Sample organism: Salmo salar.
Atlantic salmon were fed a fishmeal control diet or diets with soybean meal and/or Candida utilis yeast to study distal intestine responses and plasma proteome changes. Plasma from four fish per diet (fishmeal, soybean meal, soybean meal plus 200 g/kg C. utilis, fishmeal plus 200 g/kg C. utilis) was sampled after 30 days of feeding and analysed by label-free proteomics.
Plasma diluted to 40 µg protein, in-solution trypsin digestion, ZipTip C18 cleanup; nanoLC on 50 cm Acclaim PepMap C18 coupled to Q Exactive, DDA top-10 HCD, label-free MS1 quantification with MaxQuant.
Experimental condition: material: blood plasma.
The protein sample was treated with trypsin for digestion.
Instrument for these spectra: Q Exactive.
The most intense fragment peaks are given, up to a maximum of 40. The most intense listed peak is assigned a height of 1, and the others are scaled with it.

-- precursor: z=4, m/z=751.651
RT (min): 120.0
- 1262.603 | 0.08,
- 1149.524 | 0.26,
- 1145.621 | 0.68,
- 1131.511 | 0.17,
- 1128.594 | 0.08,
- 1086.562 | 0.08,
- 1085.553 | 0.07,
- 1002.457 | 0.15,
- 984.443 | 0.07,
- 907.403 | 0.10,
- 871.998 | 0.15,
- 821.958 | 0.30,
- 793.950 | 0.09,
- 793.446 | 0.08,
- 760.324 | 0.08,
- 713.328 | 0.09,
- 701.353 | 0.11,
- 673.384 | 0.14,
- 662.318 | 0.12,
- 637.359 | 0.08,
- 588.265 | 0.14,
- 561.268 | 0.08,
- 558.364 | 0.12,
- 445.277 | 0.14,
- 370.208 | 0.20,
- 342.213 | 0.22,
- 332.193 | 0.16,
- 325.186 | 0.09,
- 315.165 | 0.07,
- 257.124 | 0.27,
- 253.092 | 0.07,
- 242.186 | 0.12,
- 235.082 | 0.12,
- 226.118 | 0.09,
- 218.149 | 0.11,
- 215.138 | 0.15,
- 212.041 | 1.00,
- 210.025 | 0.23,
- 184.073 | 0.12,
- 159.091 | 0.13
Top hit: ELGGMKDVDGFLVGGAALKPEFVDIINAK
Match probability: 0.90
Matched intensity: 55%
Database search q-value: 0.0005
Measured neutral mass: 3002.575 Da
Identified fragments: a2 at 215.138 | y2 at 218.149 | LK internal at 242.186 | GGAA internal at 257.124 | y3-17 at 315.165 | y3 at 332.193 | y4 at 445.277 | y5 at 558.364 | PEFVD internal at 588.265 | y11(2+) at 637.359 | y6 at 673.384 | PEFVDI internal at 701.353 | b7-18 at 713.328 | y15(2+) at 793.446 | y15(2+) isotope at 793.950 | y16(2+) at 821.958 | b10-18 at 984.443 | b10 at 1002.457 | y10-17 at 1128.594 | b11-18 at 1131.511 | y10 at 1145.621 | b11 at 1149.524 | b12 at 1262.603